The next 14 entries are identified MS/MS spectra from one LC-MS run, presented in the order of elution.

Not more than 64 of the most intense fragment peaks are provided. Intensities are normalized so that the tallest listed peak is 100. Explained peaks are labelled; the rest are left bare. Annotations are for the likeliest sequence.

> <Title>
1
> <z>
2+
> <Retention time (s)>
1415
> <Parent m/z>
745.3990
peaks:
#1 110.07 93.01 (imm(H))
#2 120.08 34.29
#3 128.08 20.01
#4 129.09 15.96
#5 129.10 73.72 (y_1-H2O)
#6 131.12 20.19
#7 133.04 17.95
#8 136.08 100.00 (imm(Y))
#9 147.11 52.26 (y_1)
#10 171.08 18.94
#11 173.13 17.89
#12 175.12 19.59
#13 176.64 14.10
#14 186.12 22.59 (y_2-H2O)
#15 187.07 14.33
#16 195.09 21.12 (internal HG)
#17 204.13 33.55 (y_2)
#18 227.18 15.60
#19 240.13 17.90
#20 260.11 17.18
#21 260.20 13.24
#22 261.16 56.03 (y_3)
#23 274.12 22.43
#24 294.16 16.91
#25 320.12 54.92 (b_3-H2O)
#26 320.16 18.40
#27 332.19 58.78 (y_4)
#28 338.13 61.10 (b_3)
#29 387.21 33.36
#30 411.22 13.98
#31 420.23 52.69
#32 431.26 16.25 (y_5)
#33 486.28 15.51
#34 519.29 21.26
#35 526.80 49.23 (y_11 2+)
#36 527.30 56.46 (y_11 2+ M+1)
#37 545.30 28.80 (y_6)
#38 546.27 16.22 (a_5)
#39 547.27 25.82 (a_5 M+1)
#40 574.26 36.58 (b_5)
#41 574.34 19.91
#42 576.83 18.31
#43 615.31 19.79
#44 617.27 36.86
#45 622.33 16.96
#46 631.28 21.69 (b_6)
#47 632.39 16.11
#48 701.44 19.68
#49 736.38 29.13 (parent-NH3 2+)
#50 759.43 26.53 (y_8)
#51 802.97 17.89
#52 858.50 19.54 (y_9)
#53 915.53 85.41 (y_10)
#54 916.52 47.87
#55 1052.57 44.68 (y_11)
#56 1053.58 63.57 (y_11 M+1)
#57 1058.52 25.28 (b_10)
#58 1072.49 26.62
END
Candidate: SSYVHGVTINVAGGK via the M+1 peak - 0.99
Formula: C65H105N19O21 | Cleavages seen: 11 of 14 | Observed mass: 1488.783 Da (M+1 peak)

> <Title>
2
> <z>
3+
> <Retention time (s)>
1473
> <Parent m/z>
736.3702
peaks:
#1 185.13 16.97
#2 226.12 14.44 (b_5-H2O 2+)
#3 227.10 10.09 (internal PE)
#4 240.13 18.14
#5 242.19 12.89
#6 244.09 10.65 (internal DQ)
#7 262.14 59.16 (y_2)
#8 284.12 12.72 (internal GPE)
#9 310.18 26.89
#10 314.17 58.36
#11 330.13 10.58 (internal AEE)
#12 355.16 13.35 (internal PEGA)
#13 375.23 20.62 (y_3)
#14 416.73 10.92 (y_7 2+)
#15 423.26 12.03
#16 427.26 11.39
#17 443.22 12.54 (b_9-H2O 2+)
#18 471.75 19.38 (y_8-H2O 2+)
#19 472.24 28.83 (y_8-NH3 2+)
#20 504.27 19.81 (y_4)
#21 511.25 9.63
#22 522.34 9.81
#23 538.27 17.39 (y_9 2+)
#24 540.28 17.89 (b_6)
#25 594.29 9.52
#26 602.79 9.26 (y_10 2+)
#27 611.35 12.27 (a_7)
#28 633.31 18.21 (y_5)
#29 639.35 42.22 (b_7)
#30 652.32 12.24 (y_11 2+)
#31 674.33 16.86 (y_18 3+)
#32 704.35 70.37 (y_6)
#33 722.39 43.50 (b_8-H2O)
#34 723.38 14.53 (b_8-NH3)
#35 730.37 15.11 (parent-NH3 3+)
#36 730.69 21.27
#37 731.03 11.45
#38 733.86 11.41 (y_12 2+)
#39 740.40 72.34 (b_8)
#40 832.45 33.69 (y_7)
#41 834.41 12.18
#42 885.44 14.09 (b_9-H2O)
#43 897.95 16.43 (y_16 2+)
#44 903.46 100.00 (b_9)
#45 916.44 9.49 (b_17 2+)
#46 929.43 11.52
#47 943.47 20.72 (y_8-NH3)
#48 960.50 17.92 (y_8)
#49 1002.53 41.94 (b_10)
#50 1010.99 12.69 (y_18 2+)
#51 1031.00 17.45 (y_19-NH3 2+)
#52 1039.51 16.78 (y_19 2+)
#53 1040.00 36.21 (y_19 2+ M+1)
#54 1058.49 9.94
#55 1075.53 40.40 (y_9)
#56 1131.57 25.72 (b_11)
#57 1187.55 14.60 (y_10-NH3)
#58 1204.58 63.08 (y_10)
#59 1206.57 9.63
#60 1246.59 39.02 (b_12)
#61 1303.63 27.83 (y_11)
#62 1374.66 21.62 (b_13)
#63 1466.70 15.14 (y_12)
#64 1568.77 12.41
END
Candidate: KGPEGAVTYVEDQKAEEIDK via the M+1 peak - 0.99
Formula: C95H152N24O36 | Cleavages seen: 16 of 19 | Observed mass: 2206.089 Da (M+1 peak)

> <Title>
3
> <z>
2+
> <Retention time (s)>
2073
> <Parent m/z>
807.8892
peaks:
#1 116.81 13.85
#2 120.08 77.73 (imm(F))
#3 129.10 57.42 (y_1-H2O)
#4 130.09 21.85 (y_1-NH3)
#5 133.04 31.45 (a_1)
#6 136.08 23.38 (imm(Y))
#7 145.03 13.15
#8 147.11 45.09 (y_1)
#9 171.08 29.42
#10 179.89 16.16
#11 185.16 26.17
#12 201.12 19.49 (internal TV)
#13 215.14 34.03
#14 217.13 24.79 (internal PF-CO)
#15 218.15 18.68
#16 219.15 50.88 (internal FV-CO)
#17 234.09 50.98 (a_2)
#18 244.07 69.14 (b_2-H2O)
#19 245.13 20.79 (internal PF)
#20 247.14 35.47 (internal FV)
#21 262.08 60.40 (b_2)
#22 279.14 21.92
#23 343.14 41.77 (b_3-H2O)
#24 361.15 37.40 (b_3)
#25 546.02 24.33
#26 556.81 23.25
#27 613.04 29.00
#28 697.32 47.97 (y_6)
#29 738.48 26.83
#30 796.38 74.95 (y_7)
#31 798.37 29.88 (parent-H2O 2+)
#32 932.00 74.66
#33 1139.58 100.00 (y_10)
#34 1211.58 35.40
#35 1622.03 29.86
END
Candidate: C[+57.0215]TVNPFVVSGENYK via the M+1 peak - 0.90
Formula: C71H108N18O23S | Cleavages seen: 6 of 13 | Observed mass: 1613.764 Da (M+1 peak)

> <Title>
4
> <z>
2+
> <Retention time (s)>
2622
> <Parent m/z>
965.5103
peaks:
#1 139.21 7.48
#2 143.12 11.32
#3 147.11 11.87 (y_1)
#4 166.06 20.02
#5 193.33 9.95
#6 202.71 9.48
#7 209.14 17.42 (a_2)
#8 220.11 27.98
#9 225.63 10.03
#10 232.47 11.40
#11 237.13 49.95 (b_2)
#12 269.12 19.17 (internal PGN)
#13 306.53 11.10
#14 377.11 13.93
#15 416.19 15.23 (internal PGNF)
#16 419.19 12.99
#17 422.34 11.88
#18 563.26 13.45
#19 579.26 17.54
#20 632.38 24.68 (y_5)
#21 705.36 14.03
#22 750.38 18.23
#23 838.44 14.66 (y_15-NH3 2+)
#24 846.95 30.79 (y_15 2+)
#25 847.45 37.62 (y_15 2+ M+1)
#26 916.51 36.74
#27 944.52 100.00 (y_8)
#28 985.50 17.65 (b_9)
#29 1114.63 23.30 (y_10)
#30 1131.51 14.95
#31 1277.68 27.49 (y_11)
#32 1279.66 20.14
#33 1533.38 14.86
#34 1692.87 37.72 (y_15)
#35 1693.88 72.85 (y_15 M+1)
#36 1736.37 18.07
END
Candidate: VHPGNFYGLPQSPQLFK via the M+1 peak - 0.90
Formula: C92H133N23O23 | Cleavages seen: 6 of 16 | Observed mass: 1929.006 Da (M+1 peak)

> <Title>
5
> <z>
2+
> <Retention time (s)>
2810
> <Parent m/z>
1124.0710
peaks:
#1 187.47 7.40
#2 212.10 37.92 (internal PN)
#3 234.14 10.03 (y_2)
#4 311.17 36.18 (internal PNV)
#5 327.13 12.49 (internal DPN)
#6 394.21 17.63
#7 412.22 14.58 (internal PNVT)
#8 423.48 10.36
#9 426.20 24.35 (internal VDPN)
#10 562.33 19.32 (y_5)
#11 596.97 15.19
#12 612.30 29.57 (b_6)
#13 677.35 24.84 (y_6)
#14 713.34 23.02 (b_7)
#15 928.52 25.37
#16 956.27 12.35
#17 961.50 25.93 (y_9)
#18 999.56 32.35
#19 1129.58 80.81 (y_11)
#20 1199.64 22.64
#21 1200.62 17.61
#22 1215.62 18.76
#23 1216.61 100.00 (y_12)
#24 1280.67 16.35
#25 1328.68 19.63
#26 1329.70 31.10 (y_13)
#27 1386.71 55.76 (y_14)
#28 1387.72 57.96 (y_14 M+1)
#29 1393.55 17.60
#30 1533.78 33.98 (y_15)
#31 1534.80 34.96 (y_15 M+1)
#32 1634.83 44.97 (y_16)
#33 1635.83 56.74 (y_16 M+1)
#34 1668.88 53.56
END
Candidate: SVDPNVTFGISPAGNIDNLTSK via the M+1 peak - 0.90
Formula: C97H156N26O35 | Cleavages seen: 10 of 21 | Observed mass: 2246.127 Da (M+1 peak)

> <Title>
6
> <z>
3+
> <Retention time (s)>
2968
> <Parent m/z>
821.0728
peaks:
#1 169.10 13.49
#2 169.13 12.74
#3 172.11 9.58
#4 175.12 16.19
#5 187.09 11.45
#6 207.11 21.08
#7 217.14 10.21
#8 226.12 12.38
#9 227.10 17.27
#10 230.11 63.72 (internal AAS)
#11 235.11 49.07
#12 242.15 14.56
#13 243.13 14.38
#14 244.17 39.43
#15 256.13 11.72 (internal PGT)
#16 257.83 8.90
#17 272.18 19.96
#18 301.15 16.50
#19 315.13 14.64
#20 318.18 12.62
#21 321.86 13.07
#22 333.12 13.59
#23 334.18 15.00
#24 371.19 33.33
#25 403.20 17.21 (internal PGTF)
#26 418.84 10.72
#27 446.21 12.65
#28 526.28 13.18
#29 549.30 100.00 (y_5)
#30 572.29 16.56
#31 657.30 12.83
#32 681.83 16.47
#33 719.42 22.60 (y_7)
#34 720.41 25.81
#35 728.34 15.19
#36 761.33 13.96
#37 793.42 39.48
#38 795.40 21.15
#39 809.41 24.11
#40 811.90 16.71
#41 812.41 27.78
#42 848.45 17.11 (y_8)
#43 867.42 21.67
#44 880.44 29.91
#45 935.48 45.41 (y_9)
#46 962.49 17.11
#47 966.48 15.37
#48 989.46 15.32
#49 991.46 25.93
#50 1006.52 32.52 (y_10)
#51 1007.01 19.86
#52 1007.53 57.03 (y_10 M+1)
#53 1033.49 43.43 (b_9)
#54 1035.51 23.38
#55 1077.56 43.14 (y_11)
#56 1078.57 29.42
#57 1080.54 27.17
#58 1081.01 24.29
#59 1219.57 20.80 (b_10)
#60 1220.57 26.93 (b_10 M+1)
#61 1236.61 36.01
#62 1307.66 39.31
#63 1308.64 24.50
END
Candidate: LKSEDPEYAWYAASEGLPGTFK via the M+2 peak - 0.90
Formula: C114H163N25O36 | Cleavages seen: 8 of 21 | Observed mass: 2460.197 Da (M+2 peak)

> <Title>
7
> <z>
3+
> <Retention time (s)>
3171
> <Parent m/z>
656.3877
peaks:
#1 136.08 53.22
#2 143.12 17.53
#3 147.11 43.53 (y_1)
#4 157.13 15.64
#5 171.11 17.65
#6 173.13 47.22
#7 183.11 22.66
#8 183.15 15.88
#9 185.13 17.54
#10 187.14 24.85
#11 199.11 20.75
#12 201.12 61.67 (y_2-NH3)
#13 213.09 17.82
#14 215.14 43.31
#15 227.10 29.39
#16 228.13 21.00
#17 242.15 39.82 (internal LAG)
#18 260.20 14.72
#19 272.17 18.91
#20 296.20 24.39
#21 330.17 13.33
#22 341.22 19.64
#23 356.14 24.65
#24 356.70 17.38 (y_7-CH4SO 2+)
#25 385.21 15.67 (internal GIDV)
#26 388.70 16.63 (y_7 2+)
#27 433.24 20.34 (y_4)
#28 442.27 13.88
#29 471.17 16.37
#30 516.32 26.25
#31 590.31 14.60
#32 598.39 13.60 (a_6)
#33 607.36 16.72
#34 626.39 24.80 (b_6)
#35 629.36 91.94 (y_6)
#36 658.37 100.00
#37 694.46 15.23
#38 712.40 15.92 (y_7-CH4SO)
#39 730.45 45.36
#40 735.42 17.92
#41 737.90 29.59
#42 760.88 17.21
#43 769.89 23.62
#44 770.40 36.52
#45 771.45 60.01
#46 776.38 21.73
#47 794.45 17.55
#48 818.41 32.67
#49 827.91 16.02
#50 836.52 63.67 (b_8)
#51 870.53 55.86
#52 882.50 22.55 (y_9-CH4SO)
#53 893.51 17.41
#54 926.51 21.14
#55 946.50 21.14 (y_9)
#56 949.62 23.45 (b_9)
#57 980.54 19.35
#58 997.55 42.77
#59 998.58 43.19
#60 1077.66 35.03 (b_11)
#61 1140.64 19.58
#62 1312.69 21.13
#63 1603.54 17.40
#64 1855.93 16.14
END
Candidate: KIGIDVPILAGIM[+15.9949]PVTNAK via the M+1 peak - 0.99
Formula: C89H156N22O25S | Cleavages seen: 9 of 18 | Observed mass: 1966.141 Da (M+1 peak)

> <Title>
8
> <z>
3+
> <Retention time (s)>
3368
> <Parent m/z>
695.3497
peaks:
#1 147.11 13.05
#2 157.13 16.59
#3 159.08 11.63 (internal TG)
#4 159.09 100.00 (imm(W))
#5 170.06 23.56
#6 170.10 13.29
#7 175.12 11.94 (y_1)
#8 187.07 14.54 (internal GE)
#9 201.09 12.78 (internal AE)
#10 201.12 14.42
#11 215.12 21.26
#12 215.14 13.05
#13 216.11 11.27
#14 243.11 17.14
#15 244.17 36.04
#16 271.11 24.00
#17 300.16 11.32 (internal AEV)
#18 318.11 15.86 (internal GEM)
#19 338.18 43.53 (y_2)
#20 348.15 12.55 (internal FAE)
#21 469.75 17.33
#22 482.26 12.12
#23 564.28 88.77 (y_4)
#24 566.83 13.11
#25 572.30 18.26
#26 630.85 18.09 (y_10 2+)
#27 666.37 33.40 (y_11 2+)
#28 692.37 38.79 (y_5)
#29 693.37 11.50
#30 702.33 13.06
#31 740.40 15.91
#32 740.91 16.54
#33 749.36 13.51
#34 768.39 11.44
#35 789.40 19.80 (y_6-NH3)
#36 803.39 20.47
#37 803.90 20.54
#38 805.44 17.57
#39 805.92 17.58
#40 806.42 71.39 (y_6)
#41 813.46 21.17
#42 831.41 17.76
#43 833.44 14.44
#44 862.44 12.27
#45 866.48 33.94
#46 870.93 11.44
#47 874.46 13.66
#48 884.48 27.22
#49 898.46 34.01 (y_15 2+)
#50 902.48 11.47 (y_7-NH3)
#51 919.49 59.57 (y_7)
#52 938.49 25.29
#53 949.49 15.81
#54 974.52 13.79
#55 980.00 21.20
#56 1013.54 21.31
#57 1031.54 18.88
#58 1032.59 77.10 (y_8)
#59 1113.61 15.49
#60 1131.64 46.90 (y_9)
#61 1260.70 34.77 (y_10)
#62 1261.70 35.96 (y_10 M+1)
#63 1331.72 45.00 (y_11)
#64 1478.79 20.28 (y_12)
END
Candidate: WTGEMFAEVLLNKPEYR via the M+1 peak - 0.99
Formula: C96H143N23O27S | Cleavages seen: 12 of 16 | Observed mass: 2083.027 Da (M+1 peak)

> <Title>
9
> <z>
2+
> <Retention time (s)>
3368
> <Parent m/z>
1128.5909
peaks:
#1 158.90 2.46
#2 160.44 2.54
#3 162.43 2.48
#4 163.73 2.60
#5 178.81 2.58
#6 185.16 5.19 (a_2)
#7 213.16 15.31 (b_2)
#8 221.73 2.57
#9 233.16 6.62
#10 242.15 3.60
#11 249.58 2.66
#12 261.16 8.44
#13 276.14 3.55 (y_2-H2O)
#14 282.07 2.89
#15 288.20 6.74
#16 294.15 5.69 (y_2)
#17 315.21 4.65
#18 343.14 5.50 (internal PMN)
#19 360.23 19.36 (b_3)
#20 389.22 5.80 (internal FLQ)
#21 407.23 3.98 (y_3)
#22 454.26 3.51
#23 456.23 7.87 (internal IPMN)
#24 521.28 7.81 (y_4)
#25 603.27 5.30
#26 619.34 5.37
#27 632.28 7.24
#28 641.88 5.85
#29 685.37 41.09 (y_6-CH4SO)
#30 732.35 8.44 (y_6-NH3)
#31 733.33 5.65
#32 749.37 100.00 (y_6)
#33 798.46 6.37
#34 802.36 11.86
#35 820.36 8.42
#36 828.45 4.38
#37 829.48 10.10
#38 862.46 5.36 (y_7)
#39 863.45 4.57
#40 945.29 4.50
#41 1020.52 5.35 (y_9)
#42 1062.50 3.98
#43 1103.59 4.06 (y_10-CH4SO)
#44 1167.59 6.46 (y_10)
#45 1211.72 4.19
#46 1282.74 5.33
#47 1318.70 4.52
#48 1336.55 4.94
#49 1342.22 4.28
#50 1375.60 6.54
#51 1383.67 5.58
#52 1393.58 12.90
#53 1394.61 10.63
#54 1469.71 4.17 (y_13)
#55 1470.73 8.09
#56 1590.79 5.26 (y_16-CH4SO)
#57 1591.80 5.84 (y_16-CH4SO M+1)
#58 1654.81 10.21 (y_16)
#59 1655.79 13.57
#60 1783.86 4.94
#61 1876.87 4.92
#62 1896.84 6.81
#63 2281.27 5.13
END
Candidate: VLFLQGGASSQFSAIPMNLM[+15.9949]K via the M+1 peak - 0.85; else VLFLQGGASSQ[+0.9840]FSAIPMNLM[+15.9949]K - 0.10
The extra dalton could be deamidation or an isotope peak.
Formula: C101H163N25O29S2 | Cleavages seen: 11 of 20 | Observed mass: 2255.167 Da (M+1 peak)

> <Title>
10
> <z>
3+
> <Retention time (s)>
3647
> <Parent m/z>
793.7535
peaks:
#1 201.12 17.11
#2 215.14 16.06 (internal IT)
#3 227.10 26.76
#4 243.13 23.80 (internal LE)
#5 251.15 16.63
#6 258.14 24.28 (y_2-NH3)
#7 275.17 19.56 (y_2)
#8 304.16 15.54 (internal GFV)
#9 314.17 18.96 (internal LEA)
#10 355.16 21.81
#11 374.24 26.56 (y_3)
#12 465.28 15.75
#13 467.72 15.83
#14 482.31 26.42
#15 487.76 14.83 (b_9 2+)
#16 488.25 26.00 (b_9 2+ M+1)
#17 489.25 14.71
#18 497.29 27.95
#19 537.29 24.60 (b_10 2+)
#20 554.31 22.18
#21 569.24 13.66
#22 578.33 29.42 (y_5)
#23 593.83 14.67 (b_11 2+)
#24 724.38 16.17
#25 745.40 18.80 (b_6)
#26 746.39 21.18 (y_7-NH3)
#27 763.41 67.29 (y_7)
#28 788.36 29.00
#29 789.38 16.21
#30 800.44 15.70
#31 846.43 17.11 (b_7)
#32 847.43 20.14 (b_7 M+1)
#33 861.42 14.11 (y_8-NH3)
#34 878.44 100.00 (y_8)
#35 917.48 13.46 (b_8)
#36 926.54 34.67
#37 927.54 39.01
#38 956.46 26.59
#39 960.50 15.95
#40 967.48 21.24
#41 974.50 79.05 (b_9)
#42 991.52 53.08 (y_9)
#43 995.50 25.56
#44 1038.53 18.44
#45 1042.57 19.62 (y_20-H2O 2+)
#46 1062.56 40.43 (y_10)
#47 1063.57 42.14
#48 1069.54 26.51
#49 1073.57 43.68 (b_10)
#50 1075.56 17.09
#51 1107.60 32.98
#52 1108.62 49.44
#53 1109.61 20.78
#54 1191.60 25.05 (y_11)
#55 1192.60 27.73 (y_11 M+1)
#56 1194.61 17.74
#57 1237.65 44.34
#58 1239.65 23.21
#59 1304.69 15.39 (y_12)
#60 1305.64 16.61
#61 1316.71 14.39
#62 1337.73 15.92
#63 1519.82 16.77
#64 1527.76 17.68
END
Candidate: M[+15.9949]KLDQITAGVLEAIDGQGFVQK via the M+2 peak - 0.99
Formula: C104H173N27O34S | Cleavages seen: 13 of 21 | Observed mass: 2378.239 Da (M+2 peak)

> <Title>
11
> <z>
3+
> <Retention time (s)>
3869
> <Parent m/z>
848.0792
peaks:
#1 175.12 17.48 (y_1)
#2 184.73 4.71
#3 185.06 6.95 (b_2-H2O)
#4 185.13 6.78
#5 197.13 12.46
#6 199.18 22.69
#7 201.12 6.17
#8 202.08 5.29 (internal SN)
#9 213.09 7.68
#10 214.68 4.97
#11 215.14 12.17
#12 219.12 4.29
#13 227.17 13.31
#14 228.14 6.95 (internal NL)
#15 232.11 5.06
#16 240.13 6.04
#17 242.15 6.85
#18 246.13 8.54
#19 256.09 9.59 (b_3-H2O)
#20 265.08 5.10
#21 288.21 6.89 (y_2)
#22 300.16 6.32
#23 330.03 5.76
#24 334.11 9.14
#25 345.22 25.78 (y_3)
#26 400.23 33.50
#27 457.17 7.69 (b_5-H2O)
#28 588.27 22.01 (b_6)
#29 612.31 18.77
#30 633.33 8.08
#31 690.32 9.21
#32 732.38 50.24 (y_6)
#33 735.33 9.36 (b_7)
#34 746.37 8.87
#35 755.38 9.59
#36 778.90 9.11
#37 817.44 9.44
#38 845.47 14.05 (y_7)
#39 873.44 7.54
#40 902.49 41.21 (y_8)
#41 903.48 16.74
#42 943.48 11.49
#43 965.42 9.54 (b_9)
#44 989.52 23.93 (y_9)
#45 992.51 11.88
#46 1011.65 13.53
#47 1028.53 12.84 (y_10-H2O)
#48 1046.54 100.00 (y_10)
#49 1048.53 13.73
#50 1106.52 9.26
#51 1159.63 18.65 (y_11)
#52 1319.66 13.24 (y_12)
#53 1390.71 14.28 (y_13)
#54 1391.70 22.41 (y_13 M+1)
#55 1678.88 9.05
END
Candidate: DSASNLFETSVAC[+57.0215]IGSGIC[+57.0215]QVGLR via the M+1 peak - 0.99
Formula: C105H173N31O38S2 | Cleavages seen: 14 of 23 | Observed mass: 2541.216 Da (M+1 peak)

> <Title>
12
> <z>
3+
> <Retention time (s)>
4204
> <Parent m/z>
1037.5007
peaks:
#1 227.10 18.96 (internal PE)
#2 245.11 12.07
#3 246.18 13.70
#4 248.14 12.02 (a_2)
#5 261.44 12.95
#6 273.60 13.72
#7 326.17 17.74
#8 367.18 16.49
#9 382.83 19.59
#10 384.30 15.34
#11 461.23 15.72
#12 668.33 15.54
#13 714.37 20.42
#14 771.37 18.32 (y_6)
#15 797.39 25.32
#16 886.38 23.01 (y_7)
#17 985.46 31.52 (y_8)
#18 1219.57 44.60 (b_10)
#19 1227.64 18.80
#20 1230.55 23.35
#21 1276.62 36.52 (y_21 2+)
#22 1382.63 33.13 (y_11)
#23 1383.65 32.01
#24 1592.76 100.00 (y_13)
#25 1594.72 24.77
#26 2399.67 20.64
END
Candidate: QFGPEPWTLYQ[+0.9840]GLPLYSFVDNHDVMR - 0.85; else QFGPEPWTLYQGLPLYSFVDNHDVMR via the M+1 peak - 0.05
The extra dalton could be deamidation or an isotope peak.
Formula: C145H204N34O41S | Cleavages seen: 7 of 25 | Observed mass: 3109.480 Da

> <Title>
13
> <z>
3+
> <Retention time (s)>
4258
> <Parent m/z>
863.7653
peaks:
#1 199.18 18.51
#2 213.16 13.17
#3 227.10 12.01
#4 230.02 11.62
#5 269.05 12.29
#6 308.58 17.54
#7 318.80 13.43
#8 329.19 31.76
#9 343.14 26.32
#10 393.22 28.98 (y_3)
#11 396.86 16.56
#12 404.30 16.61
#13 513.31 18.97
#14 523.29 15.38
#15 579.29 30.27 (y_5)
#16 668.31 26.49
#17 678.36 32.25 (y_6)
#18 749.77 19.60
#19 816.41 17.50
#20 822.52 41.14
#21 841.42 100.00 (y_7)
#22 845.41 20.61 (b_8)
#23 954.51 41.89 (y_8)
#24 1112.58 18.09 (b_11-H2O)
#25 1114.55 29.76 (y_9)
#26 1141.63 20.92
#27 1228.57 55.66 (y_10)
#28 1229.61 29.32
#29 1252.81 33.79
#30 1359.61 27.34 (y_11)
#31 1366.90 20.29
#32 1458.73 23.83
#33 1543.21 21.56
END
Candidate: TKADQIGMLATVMNC[+57.0215]IYVADAFR via the M+1 peak - 0.90
Formula: C112H182N30O34S3 | Cleavages seen: 9 of 22 | Observed mass: 2588.274 Da (M+1 peak)

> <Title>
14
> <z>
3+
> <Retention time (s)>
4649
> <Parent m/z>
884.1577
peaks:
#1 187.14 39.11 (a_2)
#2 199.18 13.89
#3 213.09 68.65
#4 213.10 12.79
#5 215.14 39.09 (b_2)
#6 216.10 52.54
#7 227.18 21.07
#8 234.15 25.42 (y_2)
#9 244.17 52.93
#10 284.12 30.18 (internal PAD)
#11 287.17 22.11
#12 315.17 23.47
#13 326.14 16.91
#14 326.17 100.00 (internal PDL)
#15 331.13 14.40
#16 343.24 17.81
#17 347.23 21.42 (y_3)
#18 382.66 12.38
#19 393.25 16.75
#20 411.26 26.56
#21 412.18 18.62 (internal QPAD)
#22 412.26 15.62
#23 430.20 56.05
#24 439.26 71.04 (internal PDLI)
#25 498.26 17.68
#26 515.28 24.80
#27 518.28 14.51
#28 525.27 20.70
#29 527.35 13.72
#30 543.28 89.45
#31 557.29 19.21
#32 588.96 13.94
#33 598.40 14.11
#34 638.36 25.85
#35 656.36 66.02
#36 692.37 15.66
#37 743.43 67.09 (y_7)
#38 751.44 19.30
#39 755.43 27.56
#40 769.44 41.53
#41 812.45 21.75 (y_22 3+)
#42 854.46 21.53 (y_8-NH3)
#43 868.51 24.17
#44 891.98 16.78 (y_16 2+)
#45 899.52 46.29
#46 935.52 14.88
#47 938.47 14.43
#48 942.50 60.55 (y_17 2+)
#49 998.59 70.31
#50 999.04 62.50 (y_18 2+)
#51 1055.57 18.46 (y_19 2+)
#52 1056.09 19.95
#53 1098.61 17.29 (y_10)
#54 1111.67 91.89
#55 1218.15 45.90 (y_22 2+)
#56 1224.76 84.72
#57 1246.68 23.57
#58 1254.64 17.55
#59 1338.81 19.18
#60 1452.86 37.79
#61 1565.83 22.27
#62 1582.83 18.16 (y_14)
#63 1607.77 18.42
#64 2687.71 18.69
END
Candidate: ITPDLIITTVAEHFNIQPADIISK via the M+1 peak - 0.90
Formula: C121H197N29O37 | Cleavages seen: 10 of 23 | Observed mass: 2649.451 Da (M+1 peak)

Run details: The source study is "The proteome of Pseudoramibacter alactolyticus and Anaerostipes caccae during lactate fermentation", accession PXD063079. The study's record names Anaerostipes caccae and Pseudoramibacter alactolyticus. Sample details: material: cells; time: mid-exponential phase. Protease for the digest: trypsin. Peptides were fragmented with HCD and the spectra were recorded on Q Exactive.